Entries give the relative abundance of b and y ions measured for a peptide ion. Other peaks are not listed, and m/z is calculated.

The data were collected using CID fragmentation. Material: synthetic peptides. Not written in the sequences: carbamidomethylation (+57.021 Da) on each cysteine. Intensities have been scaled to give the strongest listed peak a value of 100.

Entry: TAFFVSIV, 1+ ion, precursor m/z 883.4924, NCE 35
318.202 = 1% [y3+]
320.160 = 3% [b3+]
417.271 = 2% [y4+]
467.229 = 8% [b4+]
564.339 = 5% [y5+]
566.297 = 40% [b5+]
653.329 = 23% [b6+]
711.408 = 6% [y6+]
766.413 = 100% [b7+]
782.445 = 1% [y7+]

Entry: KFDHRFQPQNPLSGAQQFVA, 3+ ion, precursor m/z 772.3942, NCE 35
276.171 = 1% [b2+]
336.192 = 2% [y3+]
391.198 = 2% [b3+]
416.217 = 2% [b6++]
464.250 = 2% [y4+]
480.246 = 13% [b7++]
528.257 = 2% [b4+]
592.309 = 5% [y5+]
592.802 = 5% [b9++]
649.823 = 16% [b10++]
663.346 = 3% [y6+]
684.358 = 7% [b5+]
698.349 = 3% [b11++]
720.367 = 4% [y7+]
754.891 = 27% [b12++]
798.408 = 9% [b13++]
807.400 = 3% [y8+]
826.918 = 5% [b14++]
831.426 = 2% [b6+]
862.437 = 15% [b15++]
894.463 = 1% [y16++]
926.466 = 29% [b16++]
959.485 = 2% [b7+]
962.992 = 3% [y17++]
990.495 = 74% [b17++]
1017.536 = 5% [y10+]
1020.506 = 3% [y18++]
1056.537 = 2% [b8+]
1064.030 = 100% [b18++]
1094.040 = 3% [y19++]
1113.564 = 2% [b19++]
1131.579 = 2% [y11+]
1184.596 = 1% [b9+]
1259.638 = 1% [y12+]
1356.691 = 4% [y13+]
1395.692 = 1% [b11+]
1484.749 = 1% [y14+]
1631.818 = 1% [y15+]

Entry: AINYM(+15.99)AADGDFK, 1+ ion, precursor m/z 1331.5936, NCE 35
409.208 = 1% [y3+]
462.235 = 6% [b4+]
466.230 = 46% [y4+]
581.257 = 29% [y5+]
609.270 = 20% [b5+]
652.294 = 31% [y6+]
680.307 = 19% [b6+]
723.331 = 45% [y7+]
751.344 = 26% [b7+]
866.371 = 58% [b8+]
870.366 = 14% [y8+]
923.393 = 7% [b9+]
1033.430 = 15% [y9+]
1038.420 = 100% [b10+]
1147.472 = 27% [y10+]
1185.488 = 19% [b11+]
1260.557 = 1% [y11+]

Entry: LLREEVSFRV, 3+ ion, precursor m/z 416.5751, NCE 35
118.086 = 1% [y1+]
192.142 = 1% [b3++]
211.132 = 1% [y3++]
227.175 = 4% [b2+]
254.648 = 19% [y4++]
256.663 = 1% [b4++]
274.187 = 5% [y2+]
304.182 = 8% [y5++]
321.184 = 11% [b5++]
370.719 = 27% [b6++]
383.277 = 6% [b3+]
421.256 = 11% [y3+]
433.224 = 1% [y7++]
487.769 = 1% [b8++]
508.288 = 100% [y4+]
511.275 = 53% [y8++]
512.319 = 5% [b4+]
565.819 = 3% [b9++]
567.817 = 26% [y9++]
607.356 = 8% [y5+]
641.362 = 22% [b5+]
736.399 = 1% [y6+]
740.430 = 8% [b6+]
827.462 = 1% [b7+]
865.441 = 1% [y7+]

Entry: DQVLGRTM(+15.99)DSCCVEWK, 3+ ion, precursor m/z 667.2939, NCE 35
244.093 = 22% [b2+]
281.155 = 1% [y4++]
333.192 = 3% [y2+]
335.188 = 1% [b6++]
343.161 = 15% [b3+]
361.171 = 1% [y5++]
441.186 = 1% [y6++]
456.245 = 9% [b4+]
459.229 = 1% [b8++]
462.235 = 3% [y3+]
484.702 = 3% [y7++]
513.267 = 2% [b5+]
542.215 = 2% [y8++]
560.259 = 5% [b10++]
561.303 = 3% [y4+]
615.733 = 4% [y9++]
640.274 = 10% [b11++]
720.289 = 2% [b12++]
721.334 = 3% [y5+]
744.307 = 4% [y11++]
770.416 = 4% [b7+]
772.818 = 66% [y12++]
829.360 = 100% [y13++]
834.345 = 6% [b14++]
878.894 = 89% [y14++]
881.364 = 4% [y6+]
917.451 = 1% [b8+]
927.384 = 7% [b15++]
942.924 = 1% [y15++]
968.396 = 2% [y7+]
1032.478 = 1% [b9+]
1083.423 = 2% [y8+]
1119.510 = 1% [b10+]
1230.459 = 1% [y9+]
1331.506 = 1% [y10+]

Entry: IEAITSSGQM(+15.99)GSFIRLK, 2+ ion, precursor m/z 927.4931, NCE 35
314.171 = 16% [b3+]
416.298 = 16% [y3+]
427.255 = 7% [b4+]
484.273 = 14% [y8++]
528.303 = 12% [b5+]
529.382 = 16% [y4+]
548.303 = 5% [y9++]
615.335 = 4% [b6+]
620.329 = 6% [y11++]
663.845 = 21% [y12++]
676.450 = 20% [y5+]
702.367 = 10% [b7+]
714.369 = 31% [y13++]
759.388 = 1% [b8+]
763.482 = 15% [y6+]
770.911 = 33% [y14++]
797.898 = 14% [b15++]
806.430 = 100% [y15++]
820.504 = 66% [y7+]
854.440 = 6% [b16++]
870.951 = 28% [y16++]
887.447 = 20% [b9+]
967.539 = 14% [y8+]
1034.482 = 6% [b10+]
1091.504 = 4% [b11+]
1095.598 = 12% [y9+]
1152.619 = 30% [y10+]
1239.651 = 33% [y11+]
1325.604 = 2% [b13+]
1326.683 = 50% [y12+]
1427.731 = 36% [y13+]
1438.688 = 7% [b14+]
1540.815 = 1% [y14+]
1594.789 = 3% [b15+]
1611.852 = 3% [y15+]
1707.873 = 7% [b16+]

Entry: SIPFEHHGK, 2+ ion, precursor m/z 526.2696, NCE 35
201.123 = 2% [b2+]
204.134 = 1% [y2+]
298.176 = 1% [b3+]
304.151 = 1% [y5++]
341.193 = 1% [y3+]
356.177 = 1% [b6++]
377.685 = 1% [y6++]
424.706 = 1% [b7++]
426.212 = 100% [y7++]
445.245 = 1% [b4+]
453.217 = 1% [b8++]
478.252 = 2% [y4+]
482.754 = 1% [y8++]
574.287 = 1% [b5+]
607.295 = 2% [y5+]
711.346 = 1% [b6+]
754.363 = 1% [y6+]
848.405 = 1% [b7+]
851.416 = 11% [y7+]
905.426 = 1% [b8+]

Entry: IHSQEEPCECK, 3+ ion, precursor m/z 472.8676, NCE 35
147.113 = 1% [y1+]
154.075 = 1% [y2++]
218.597 = 1% [y3++]
251.150 = 2% [b2+]
298.145 = 4% [b5++]
307.143 = 4% [y2+]
338.182 = 1% [b3+]
347.138 = 100% [y5++]
362.667 = 44% [b6++]
411.193 = 6% [b7++]
411.660 = 6% [y6++]
436.186 = 4% [y3+]
466.241 = 10% [b4+]
476.181 = 1% [y7++]
491.208 = 4% [b8++]
540.210 = 1% [y8++]
555.730 = 2% [b9++]
583.726 = 2% [y9++]
595.283 = 7% [b5+]
596.217 = 5% [y4+]
635.745 = 5% [b10++]
652.256 = 1% [y10++]
693.269 = 53% [y5+]
724.326 = 35% [b6+]
821.379 = 1% [b7+]
822.312 = 1% [y6+]
951.355 = 1% [y7+]
981.409 = 1% [b8+]
1110.452 = 1% [b9+]

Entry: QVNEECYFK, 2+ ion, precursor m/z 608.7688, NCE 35
228.134 = 12% [b2+]
294.181 = 35% [y2+]
309.141 = 1% [y4++]
342.177 = 3% [b3+]
438.184 = 2% [y6++]
457.245 = 32% [y3+]
471.220 = 6% [b4+]
495.205 = 52% [y7++]
617.275 = 65% [y4+]
746.318 = 100% [y5+]
760.293 = 2% [b6+]
875.360 = 30% [y6+]
923.356 = 4% [b7+]
989.403 = 89% [y7+]
1070.425 = 10% [b8+]
1088.472 = 4% [y8+]

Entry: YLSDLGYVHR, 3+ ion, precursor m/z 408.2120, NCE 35
156.593 = 1% [y2++]
175.119 = 3% [y1+]
206.127 = 1% [y3++]
277.155 = 18% [b2+]
287.658 = 2% [y4++]
312.178 = 4% [y2+]
316.169 = 5% [y5++]
364.187 = 1% [b3+]
372.711 = 16% [y6++]
411.246 = 1% [y3+]
430.225 = 3% [y7++]
473.741 = 100% [y8++]
479.214 = 2% [b4+]
524.759 = 1% [b9++]
530.283 = 11% [y9++]
574.310 = 2% [y4+]
592.298 = 1% [b5+]
631.331 = 4% [y5+]
649.319 = 1% [b6+]
744.415 = 1% [y6+]
812.383 = 1% [b7+]
859.442 = 1% [y7+]
911.451 = 1% [b8+]
946.474 = 1% [y8+]

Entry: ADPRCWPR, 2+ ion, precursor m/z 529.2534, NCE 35
175.119 = 1% [y1+]
187.071 = 1% [b2+]
220.616 = 1% [b4++]
272.172 = 1% [y2+]
284.124 = 1% [b3+]
300.632 = 1% [b5++]
387.695 = 1% [y5++]
436.221 = 100% [y6++]
440.225 = 1% [b4+]
442.198 = 1% [b7++]
458.251 = 1% [y3+]
600.256 = 1% [b5+]
618.282 = 1% [y4+]
786.335 = 1% [b6+]
871.436 = 1% [y6+]
883.388 = 1% [b7+]

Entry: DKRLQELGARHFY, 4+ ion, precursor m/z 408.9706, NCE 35
122.568 = 1% [b2++]
171.776 = 1% [b4+++]
200.619 = 2% [b3++]
214.462 = 1% [b5+++]
231.787 = 2% [y5+++]
233.608 = 2% [y3++]
244.129 = 3% [b2+]
250.794 = 1% [y6+++]
257.477 = 2% [b6+++]
288.489 = 1% [y7+++]
311.658 = 3% [y4++]
321.190 = 5% [b5++]
331.503 = 2% [y8+++]
337.858 = 2% [b9+++]
411.884 = 1% [y10+++]
442.253 = 54% [b7++]
466.208 = 5% [y3+]
470.764 = 24% [b8++]
496.751 = 7% [y8++]
506.616 = 21% [y12+++]
513.314 = 5% [b4+]
560.780 = 4% [y9++]
584.333 = 43% [b10++]
617.322 = 5% [y10++]
622.310 = 9% [y4+]
641.373 = 4% [b5+]
652.863 = 100% [b11++]
693.347 = 1% [y5+]
695.373 = 1% [y11++]
726.397 = 1% [b12++]
750.368 = 5% [y6+]
759.420 = 1% [y12++]
770.416 = 5% [b6+]
863.452 = 1% [y7+]
883.500 = 1% [b7+]
940.521 = 1% [b8+]
992.495 = 1% [y8+]
1011.558 = 1% [b9+]
1120.553 = 1% [y9+]
1167.659 = 1% [b10+]

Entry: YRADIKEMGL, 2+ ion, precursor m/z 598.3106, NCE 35
189.123 = 11% [y2+]
310.164 = 1% [b5++]
320.164 = 22% [y3+]
320.172 = 22% [b2+]
345.696 = 1% [y6++]
374.211 = 6% [b6++]
391.209 = 2% [b3+]
403.210 = 2% [y7++]
438.728 = 32% [y8++]
438.732 = 32% [b7++]
449.206 = 6% [y4+]
504.253 = 68% [b8++]
506.236 = 100% [b4+]
516.779 = 2% [y9++]
532.763 = 53% [b9++]
577.301 = 19% [y5+]
619.320 = 51% [b5+]
690.385 = 43% [y6+]
747.415 = 67% [b6+]
805.412 = 2% [y7+]
876.450 = 52% [y8+]
876.457 = 52% [b7+]
1007.498 = 4% [b8+]
1032.551 = 1% [y9+]
1064.519 = 2% [b9+]

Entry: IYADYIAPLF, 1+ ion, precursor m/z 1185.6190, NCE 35
348.192 = 3% [b3+]
376.223 = 5% [y3+]
447.260 = 13% [y4+]
463.219 = 8% [b4+]
560.344 = 3% [y5+]
626.282 = 10% [b5+]
723.408 = 1% [y6+]
739.366 = 20% [b6+]
810.403 = 100% [b7+]
838.435 = 1% [y7+]
907.456 = 7% [b8+]
909.472 = 1% [y8+]
1020.540 = 33% [b9+]
1072.535 = 1% [y9+]